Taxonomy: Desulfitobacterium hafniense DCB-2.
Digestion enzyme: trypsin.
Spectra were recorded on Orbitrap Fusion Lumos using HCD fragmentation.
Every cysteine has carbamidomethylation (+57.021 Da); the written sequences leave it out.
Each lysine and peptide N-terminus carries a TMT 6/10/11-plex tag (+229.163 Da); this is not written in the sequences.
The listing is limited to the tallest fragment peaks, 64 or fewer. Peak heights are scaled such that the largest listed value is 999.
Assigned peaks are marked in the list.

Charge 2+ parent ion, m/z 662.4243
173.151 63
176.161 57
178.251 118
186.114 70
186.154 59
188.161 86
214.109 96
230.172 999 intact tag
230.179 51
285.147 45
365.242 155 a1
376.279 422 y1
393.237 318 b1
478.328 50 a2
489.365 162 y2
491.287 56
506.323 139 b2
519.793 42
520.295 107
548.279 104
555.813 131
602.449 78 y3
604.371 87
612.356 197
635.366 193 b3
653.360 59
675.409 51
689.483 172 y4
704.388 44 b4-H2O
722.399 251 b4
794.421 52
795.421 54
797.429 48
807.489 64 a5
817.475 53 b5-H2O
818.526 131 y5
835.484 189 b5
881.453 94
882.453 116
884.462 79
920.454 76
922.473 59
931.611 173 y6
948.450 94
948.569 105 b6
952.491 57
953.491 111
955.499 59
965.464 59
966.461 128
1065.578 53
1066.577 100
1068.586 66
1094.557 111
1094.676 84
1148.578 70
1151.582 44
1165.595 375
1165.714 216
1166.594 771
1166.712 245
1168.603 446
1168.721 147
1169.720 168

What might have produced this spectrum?
YIESLLK, very high